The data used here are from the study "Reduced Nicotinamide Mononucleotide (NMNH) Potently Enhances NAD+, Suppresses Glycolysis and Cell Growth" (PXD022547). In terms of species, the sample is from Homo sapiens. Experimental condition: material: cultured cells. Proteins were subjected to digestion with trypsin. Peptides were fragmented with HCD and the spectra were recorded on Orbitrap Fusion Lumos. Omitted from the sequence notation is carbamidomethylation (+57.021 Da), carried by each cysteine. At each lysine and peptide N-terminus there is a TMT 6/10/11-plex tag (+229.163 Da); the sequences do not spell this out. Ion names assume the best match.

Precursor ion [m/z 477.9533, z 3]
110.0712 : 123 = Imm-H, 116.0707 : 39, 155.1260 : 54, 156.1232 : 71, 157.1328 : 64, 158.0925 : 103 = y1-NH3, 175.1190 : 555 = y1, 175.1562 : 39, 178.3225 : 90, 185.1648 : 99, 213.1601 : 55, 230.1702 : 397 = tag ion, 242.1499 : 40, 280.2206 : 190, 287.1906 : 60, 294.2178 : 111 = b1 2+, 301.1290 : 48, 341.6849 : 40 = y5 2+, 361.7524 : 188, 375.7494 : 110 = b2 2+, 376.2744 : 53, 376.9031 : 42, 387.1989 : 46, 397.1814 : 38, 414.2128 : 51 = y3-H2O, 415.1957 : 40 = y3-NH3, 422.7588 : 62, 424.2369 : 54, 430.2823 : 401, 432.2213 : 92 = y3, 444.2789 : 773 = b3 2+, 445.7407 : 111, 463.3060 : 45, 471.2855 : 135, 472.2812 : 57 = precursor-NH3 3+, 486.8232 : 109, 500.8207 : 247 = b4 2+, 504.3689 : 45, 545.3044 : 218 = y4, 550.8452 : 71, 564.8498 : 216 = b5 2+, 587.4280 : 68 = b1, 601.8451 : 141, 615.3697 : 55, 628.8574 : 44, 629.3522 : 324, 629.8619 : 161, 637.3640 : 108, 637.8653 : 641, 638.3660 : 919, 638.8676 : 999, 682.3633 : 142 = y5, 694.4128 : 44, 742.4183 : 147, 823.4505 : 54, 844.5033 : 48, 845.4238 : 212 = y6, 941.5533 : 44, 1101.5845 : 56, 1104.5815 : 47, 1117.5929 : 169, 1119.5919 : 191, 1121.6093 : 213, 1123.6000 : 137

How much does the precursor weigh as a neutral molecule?
First m/z − 1.00728, then × 3: 1430.838 Da.

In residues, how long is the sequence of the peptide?
Number of residues: 7.

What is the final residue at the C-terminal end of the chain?
The residue is arginine (R).

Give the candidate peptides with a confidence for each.
KYHLQER, probability 99%

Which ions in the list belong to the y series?
y1, y3, y4, y5 and y6.